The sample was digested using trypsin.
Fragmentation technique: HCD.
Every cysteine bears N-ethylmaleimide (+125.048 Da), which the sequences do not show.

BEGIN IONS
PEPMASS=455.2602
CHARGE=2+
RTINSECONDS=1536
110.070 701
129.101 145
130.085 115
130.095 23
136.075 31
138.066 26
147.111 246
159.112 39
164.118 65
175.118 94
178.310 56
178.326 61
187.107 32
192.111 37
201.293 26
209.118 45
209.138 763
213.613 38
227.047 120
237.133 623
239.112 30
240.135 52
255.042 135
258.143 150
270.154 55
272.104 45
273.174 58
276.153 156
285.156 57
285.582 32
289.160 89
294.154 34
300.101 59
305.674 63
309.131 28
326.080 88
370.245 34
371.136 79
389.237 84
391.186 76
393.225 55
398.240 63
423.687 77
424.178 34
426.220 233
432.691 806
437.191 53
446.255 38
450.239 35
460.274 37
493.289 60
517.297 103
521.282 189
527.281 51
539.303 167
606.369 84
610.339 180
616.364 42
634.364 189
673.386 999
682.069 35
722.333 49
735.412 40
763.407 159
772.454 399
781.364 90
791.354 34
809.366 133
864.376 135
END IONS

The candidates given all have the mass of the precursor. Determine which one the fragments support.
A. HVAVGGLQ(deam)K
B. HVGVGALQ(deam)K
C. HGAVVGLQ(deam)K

Which one? B, HVGVGALQ(deam)K. b and y ions with a match: 10 for A, 15 for B and 8 for C.

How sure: high
Fragment annotation: 110.070 imm H, 129.101 y1-H2O, 130.085 y1-NH3, 147.111 y1, 209.138 a2, 237.133 b2, 258.143 y2-H2O, 276.153 y2, 285.156 int. GVGA, 294.154 b3, 389.237 y3, 393.225 b4, 446.255 precursor-H2O++, 450.239 b5, 460.274 y4, 493.289 a6, 517.297 y5, 521.282 b6, 606.369 a7, 616.364 y6, 634.364 b7, 673.386 y7, 735.412 a8, 763.407 b8, 772.454 y8